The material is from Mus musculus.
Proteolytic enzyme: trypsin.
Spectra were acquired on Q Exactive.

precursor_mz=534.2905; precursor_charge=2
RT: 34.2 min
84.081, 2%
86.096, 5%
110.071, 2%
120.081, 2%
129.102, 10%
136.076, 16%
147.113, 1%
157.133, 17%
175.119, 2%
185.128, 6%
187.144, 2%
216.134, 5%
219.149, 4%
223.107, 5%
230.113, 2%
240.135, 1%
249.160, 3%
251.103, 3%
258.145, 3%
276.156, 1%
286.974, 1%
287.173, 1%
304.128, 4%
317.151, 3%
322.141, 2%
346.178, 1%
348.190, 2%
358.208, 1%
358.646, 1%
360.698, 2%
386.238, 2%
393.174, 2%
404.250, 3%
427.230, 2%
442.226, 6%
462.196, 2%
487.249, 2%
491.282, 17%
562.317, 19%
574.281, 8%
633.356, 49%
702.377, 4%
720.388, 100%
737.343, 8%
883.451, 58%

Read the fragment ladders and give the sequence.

Neutral mass 1066.566 Da (precursor m/z 534.2905, 2+).

y series, C-terminal end first, starting from the mass of water plus a proton (19.018):
y1 147.113: +128.095 = K
y2 276.156: +129.043 = E
y3 404.250: +128.094 = K
y4 491.282: +87.032 = S
y5 562.317: +71.035 = A
y6 633.356: +71.039 = A
y7 720.388: +87.032 = S
y8 883.451: +163.063 = Y
Whole peptide (MH+) minus the last y ion: 184.12 = possibly A + L/I

The b series goes from the N-terminus, and its starting value is a proton (1.007):
b2 185.128: +184.121 = possibly A + L/I
b3 348.190: +163.062 = Y

Result: <184.121>YSAASKEK, incomplete where a mass is shown.

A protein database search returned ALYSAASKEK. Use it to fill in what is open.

The gap of 184.121 is AL, calculated 184.121.
Peptide mass: 1066.566 Da (calculated).

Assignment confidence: 99%
Peak labels:
imm(K-NH3): 84.081
imm(L/I): 86.096
y1-H2O: 129.102
imm(Y): 136.076
y1: 147.113
a2: 157.133
b2: 185.128
internal-SK: 216.134
internal-YS-CO: 223.107
internal-SAA: 230.113
internal-YS: 251.103
y2-H2O: 258.145
y2: 276.156
internal-ASK: 287.173
internal-YSA-H2O: 304.128
internal-YSA: 322.141
b3: 348.190
internal-AASK: 358.208
y7++: 360.698
y3-H2O: 386.238
internal-YSAA: 393.174
y3: 404.250
y8++: 442.226
y4: 491.282
y5: 562.317
y6: 633.356
y7-H2O: 702.377
y7: 720.388
y8: 883.451